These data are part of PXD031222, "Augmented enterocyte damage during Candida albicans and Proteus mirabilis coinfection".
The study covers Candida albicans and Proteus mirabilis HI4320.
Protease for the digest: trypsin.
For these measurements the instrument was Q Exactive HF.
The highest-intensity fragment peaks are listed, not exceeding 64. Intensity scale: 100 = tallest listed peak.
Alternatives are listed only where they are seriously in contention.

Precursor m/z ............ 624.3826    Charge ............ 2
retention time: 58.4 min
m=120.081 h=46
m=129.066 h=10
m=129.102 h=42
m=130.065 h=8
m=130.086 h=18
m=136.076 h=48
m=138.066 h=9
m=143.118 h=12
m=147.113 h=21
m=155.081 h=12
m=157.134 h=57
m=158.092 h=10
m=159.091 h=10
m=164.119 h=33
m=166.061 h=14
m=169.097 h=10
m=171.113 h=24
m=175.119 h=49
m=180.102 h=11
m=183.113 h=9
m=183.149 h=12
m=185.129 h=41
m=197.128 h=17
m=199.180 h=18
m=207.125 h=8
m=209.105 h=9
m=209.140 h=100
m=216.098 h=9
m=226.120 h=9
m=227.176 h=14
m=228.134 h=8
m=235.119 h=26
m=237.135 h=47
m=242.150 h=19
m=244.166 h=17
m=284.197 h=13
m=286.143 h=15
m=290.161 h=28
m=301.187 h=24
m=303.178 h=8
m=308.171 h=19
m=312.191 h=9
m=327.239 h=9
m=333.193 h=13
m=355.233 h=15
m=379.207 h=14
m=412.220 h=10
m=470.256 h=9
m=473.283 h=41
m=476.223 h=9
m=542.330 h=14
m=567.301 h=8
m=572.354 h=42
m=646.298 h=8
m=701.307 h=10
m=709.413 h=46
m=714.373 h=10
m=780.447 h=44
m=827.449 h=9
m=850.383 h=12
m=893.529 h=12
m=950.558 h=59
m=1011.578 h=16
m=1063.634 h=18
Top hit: ALIGLAHVAVQR (0.99)
PTMs: none
Formula: C56H98N18O14
Intensity explained: 38%
Backbone bonds with an ion: 9 of 11
From protein: Octaprenyl diphosphate synthase (ispB, B4F2A5)
Organism: Proteus mirabilis
Measured neutral mass: 1246.751 Da
Cleavage: one end was not made by the enzyme
Order not shown by the fragments: A1-L2, A9-V10
Peak annotations:
y1 175.119
y2 303.178
y4 473.283
y5 572.354
y6 709.413
y7 780.447
y8 893.529
y9 950.558
y10 1063.634
b2 185.129
b4 355.233
y1-NH3 158.092
a2 157.134
a4 327.239
internal GLA 242.150
internal LIG 284.197
internal AHV 308.171
internal GLAH 379.207